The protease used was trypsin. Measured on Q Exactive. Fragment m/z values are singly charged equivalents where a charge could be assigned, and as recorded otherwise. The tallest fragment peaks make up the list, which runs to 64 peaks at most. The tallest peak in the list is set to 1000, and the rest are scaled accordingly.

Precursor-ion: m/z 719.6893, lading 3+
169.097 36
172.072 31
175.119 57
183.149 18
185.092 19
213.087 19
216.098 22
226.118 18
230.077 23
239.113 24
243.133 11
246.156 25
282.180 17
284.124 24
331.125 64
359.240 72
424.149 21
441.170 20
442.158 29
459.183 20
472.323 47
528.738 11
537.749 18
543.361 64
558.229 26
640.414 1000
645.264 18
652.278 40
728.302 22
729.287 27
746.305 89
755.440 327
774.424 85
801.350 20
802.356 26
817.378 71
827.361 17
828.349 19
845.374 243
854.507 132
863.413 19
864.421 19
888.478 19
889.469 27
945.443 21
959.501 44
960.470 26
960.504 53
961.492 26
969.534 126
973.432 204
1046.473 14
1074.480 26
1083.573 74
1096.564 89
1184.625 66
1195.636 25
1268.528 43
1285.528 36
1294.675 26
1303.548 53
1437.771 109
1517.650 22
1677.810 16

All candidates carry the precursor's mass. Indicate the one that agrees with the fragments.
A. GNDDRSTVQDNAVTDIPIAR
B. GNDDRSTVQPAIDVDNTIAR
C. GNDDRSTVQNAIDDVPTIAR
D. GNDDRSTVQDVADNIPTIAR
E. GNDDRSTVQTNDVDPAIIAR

E fits best. Totals of matched b and y ions: 10 for A, 10 for B, 10 for C, 10 for D and 22 for E.

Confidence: 99%
Interpreted peaks: 175.119 -> y1, 246.156 -> y2, 359.240 -> y3, 472.323 -> y4, 543.361 -> y5, 640.414 -> y6, 755.440 -> y7, 854.507 -> y8, 969.534 -> y9, 1083.573 -> y10, 1184.625 -> y11, 172.072 -> b2, 558.229 -> b5, 645.264 -> b6, 746.305 -> b7, 845.374 -> b8, 973.432 -> b9, 1074.480 -> b10, 537.749 -> b10++, 1303.548 -> b12, 652.278 -> b12++, 1517.650 -> b14, 1294.675 -> y12-H2O, 728.302 -> b7-H2O, 827.361 -> b8-H2O, 828.349 -> b8-NH3, 528.738 -> b10-H2O++, 1285.528 -> b12-H2O, 817.378 -> a8, 945.443 -> a9, 169.097 -> int(PA), 185.092 -> int(DP-CO), 213.087 -> int(DP), 216.098 -> int(TN), 230.077 -> int(ND), 282.180 -> int(PAI), 284.124 -> int(DPA), 331.125 -> int(TND), 459.183 -> int(QTND)